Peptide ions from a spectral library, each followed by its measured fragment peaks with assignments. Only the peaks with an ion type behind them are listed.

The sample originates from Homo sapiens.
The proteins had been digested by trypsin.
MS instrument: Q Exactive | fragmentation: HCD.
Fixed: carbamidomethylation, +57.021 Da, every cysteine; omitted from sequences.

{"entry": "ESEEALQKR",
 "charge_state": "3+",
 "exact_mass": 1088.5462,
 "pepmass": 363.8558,
 "data": [[84.045,1000,"immonium E-18"],[86.097,807,"immonium L/I"],[102.055,629,"a_1"],[175.119,605,"y_1"],[84.081,524,"immonium K-17"],[431.273,337,"y_3"],[428.238,259,"y_7-18(2+)"],[303.214,235,"y_2"],[308.201,216,"y_5(2+)"],[199.071,162,"b_2-18"],[615.394,159,"y_5"],[544.357,157,"y_4"],[189.087,157,"a_2"],[272.682,145,"y_4(2+)"],[101.071,112,"immonium Q"],[414.247,104,"y_3-17"],[112.087,102,"immonium R-17"],[217.082,99,"b_2"],[744.435,60,"y_6"],[372.722,59,"y_6(2+)"],[158.092,55,"y_1-17"],[207.626,55,"y_3-17(2+)"]]}
Est. probability: 0.99

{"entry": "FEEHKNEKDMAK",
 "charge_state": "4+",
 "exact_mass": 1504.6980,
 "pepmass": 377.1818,
 "data": [[120.081,1000,"immonium F"],[129.103,344,"y_1-18"],[110.072,183,"immonium H"],[130.087,143,"y_1-17"],[147.113,126,"y_1"],[218.150,69,"y_2"],[464.219,54,"y_4"],[249.124,52,"a_2"],[349.191,45,"y_3"],[249.099,33,"int. EH-18"],[219.080,27,"int. DM-28"],[104.053,22,"immonium M"],[524.246,22,"int. EEHK"],[247.076,21,"int. DM"],[267.109,18,"int. EH"],[266.162,18,"int. HK"],[835.394,18,"y_7"],[200.140,18,"y_2-18"],[367.524,17,"y_9(3+)"],[396.153,15,"int. EEH"]]}
Est. probability: 0.99

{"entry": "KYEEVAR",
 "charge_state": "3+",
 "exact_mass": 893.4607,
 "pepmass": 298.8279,
 "data": [[72.081,1000,"immonium V"],[246.156,859,"y_2"],[84.081,626,"immonium K-17"],[84.045,461,"immonium E-18"],[175.119,369,"y_1"],[102.055,326,"immonium E"],[345.225,130,"y_3"],[229.130,120,"y_2-17"],[158.093,110,"y_1-17"],[292.166,89,"b_2"],[136.076,89,"immonium Y"],[403.199,83,"b_3-18"],[421.209,59,"b_3"],[101.108,54,"a_1"],[275.138,48,"b_2-17"],[456.257,46,"y_4-18"],[274.155,38,"b_2-18"],[293.113,28,"int. YE"],[112.088,27,"immonium R-17"],[241.082,24,"int. EE-18"],[532.237,22,"b_4-18"],[550.249,19,"b_4"],[422.155,18,"int. YEE"],[265.118,18,"int. YE-28"],[157.109,17,"y_1-18"],[259.093,16,"int. EE"],[264.171,14,"a_2"],[228.146,13,"y_2-18"]]}
Est. probability: 0.99

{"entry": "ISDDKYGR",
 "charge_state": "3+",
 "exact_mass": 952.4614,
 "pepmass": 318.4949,
 "data": [[86.097,1000,"immonium L/I"],[395.204,264,"y_3"],[84.081,150,"immonium K-17"],[175.119,125,"y_1"],[232.140,101,"y_2"],[523.297,77,"y_4"],[175.072,72,"int. SD-28"],[262.153,70,"y_4(2+)"],[203.067,69,"int. SD"],[638.326,67,"y_5"],[420.695,46,"y_7(2+)"],[377.180,43,"y_6(2+)"],[253.641,38,"y_4-17(2+)"],[88.040,38,"immonium D"],[158.092,36,"y_1-17"],[244.130,32,"int. DK"],[112.087,31,"immonium R-17"],[136.076,30,"immonium Y"],[185.056,15,"int. SD-18"],[753.359,12,"y_6"],[310.663,10,"y_5-18(2+)"],[215.114,10,"y_2-17"]]}
Est. probability: 0.99

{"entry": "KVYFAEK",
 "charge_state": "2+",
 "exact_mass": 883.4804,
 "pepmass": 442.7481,
 "data": [[84.081,1000,"immonium K-17"],[129.103,648,"y_1-18"],[147.113,148,"y_1"],[130.086,114,"y_1-17"],[347.193,90,"y_3"],[72.082,87,"immonium V"],[258.144,62,"y_2-18"],[102.056,57,"immonium E"],[136.076,57,"immonium Y"],[657.324,54,"y_5"],[276.156,51,"y_2"],[101.108,50,"a_1"],[494.261,43,"y_4"],[382.176,43,"int. YFA"],[211.145,41,"b_2-17"],[84.045,36,"immonium E-18"],[120.081,35,"immonium F"],[756.390,31,"y_6"],[511.221,14,"int. YFAE"],[348.156,14,"int. FAE"],[410.206,14,"int. VYF"]]}
Est. probability: 0.99